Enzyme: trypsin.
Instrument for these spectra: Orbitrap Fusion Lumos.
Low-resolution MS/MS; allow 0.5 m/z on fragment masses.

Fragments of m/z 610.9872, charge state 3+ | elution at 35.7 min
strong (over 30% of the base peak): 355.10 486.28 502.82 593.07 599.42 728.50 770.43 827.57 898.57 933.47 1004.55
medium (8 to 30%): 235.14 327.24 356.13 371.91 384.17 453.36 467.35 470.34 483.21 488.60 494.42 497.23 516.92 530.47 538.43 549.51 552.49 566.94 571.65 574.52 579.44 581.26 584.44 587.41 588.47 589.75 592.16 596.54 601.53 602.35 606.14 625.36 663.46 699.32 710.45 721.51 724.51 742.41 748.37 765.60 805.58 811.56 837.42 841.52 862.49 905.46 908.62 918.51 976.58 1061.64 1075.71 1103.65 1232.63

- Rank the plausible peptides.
  SRDPGWAYAVEIPTIR (prob. 99%)

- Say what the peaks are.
  728.50 -> y6 | 827.57 -> y7 | 486.28 -> y4 | 770.43 -> b7 | 1004.55 -> b9 | 898.57 -> y8 | 599.42 -> y5 | 933.47 -> b8 | 502.82 -> b9^2+ | 467.35 -> b8^2+ | 1232.63 -> b11 | 699.32 -> b6 | 1061.64 -> y9 | 552.49 -> b10^2+ | 1103.65 -> b10 | 566.94 -> y10^2+ | 742.41 -> a7 | 710.45 -> y6-H2O

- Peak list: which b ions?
  b6, b7, b8, b9, b10 and b11.

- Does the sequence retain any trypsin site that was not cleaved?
  The missed-cleavage count is 1, with no cut after R2.